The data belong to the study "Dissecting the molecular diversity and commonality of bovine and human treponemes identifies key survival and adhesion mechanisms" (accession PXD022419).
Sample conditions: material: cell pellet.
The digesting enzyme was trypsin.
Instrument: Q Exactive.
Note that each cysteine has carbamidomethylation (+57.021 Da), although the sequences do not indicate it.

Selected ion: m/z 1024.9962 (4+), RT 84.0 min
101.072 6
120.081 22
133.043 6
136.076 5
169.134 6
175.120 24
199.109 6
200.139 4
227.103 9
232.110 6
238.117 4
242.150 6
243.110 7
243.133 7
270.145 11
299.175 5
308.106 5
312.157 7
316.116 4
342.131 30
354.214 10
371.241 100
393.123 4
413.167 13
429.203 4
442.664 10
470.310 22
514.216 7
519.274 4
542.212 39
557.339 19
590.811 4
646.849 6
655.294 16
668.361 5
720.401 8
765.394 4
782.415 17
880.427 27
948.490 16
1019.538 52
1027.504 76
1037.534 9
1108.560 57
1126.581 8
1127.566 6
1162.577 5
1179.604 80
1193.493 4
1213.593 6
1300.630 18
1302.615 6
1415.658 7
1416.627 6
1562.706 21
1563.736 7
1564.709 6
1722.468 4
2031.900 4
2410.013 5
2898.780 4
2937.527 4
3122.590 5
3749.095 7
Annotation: {"y_1 +R": 175.120, "y_3 +PV": 371.241, "y_4 +V": 470.310, "y_5 +S": 557.339, "y_6 +Y": 720.401, "y_7 +C": 880.427, "y_8 +F": 1027.504, "y_9 +V": 1126.581, "y_10 +S": 1213.593, "y_11 +S": 1300.630, "y_12 +D": 1415.658, "y_13 +F": 1562.706, "b_2 +LQ": 242.150, "b_3 +G": 299.175, "b_6 +LQQ": 668.361, "b_7 +N": 782.415, "b_10 +PSA": 1037.534, "b_11 +A": 1108.560, "b_12 +A": 1179.604, "y_3-NH3": 354.214, "b_7-NH3": 765.394, "b_9-H2O": 948.490, "b_10-H2O": 1019.538, "b_12-NH3": 1162.577, "int PE-CO": 199.109, "int PE": 227.103, "int QN": 243.110, "int IE": 243.133, "int FC": 308.106, "int PED": 342.131, "int PEDA": 413.167, "int PEDAE": 542.212, "int PEDAEI": 655.294, "imm. Q": 101.072, "imm. F": 120.081, "imm. C(cam)": 133.043, "imm. Y": 136.076}
Leading candidate: LQGLQQNPSAAAIESLCVPEDAEIFDSSVFCYSVPVR (0.99)
Mods: only the fixed ones
Molecular formula: C179H278N46O60S2
Theoretical neutral mass: 4095.9558 Da
Matched intensity: 84%
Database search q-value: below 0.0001
Observed mass: 4095.956 Da